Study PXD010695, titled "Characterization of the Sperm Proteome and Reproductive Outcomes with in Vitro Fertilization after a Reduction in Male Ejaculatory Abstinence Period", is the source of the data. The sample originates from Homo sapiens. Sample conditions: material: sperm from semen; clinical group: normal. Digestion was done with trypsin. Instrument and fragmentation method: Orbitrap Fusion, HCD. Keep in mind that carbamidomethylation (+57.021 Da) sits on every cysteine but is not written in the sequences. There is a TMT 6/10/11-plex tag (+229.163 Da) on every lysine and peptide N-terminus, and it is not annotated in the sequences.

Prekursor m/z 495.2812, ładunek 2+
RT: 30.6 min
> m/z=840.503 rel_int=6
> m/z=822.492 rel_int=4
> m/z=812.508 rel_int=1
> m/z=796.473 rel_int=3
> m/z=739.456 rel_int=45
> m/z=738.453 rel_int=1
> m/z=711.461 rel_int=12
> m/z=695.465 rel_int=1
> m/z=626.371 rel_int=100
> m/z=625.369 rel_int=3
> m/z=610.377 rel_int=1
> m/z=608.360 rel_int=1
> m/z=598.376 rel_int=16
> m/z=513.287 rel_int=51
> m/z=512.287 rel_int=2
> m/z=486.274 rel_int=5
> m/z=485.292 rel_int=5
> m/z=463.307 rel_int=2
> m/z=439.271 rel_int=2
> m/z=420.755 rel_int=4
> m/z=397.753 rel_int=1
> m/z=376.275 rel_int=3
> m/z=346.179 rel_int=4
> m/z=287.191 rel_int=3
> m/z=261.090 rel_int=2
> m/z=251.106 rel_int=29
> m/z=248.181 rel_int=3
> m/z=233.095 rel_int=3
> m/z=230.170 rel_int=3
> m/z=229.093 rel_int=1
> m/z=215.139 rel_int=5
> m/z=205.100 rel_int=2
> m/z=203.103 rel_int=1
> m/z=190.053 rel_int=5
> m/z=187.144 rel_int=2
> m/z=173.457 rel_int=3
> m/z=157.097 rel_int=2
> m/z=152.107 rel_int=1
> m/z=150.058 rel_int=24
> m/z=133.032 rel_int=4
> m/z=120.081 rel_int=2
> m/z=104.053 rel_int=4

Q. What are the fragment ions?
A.
mz,ion
150.06,y1 +M
251.11,y2 +T
287.19,b1 +G
513.29,b3 +PE
626.37,b4 +L
739.46,b5 +L
840.50,b6 +T
233.10,y2-H2O
346.18,y3-H2O
608.36,b4-H2O
822.49,b6-H2O
485.29,a3
598.38,a4
711.46,a5
812.51,a6
486.27,precursor-H2O++
187.14,LT-CO internal
215.14,LT internal
104.05,imm M
230.17,cleaved tag

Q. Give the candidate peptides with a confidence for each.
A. GPELLTM (confident)

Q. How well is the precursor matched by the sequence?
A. Theoretical m/z = 495.2806, thus error = +1.3 ppm.

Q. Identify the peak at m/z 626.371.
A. mz=626.371; ion=b4; description=the first 4 residues (GPEL), charge 1+